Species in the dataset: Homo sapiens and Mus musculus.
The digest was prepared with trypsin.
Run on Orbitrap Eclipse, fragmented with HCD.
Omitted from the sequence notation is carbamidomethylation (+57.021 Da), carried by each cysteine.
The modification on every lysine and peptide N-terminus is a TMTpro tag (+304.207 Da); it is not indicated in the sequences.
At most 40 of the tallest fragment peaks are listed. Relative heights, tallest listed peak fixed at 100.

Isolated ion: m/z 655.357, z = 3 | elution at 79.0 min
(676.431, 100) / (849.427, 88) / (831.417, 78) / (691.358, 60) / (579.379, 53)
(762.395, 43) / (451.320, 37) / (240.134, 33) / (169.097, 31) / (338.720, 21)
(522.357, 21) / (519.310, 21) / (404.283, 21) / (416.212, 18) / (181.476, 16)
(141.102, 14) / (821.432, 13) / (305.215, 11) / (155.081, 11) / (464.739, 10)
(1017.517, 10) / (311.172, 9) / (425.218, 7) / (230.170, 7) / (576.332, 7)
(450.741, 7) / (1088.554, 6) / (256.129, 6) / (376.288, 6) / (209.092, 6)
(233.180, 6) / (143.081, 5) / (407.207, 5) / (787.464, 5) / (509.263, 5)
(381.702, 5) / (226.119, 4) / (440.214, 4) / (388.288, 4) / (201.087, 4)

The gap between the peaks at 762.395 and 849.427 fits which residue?
The gap amounts to 87.032; the matching residue is serine (S) at residue mass 87.032.

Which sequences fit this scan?
VN[+0.9840]GDASPAAAEPGAK
Probability: 0.99

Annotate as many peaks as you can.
{"y4": 676.43, "b6": 849.43, "b6-H2O": 831.42, "b4": 691.36, "y3": 579.38, "b5": 762.40, "y1": 451.32, "internal PAA": 240.13, "internal PA": 169.10, "y4++": 338.72, "y2": 522.36, "b2": 519.31, "b1": 404.28, "internal PA-CO": 141.10, "a6": 821.43, "whole tag": 305.22, "internal PG": 155.08, "b8": 1017.52, "internal PAAA": 311.17, "b3": 576.33, "b9": 1088.55, "internal ASP": 256.13, "a1": 376.29, "internal AA": 143.08, "y5-H2O": 787.46, "internal PGA": 226.12, "internal PAAAE": 440.21, "internal AE": 201.09}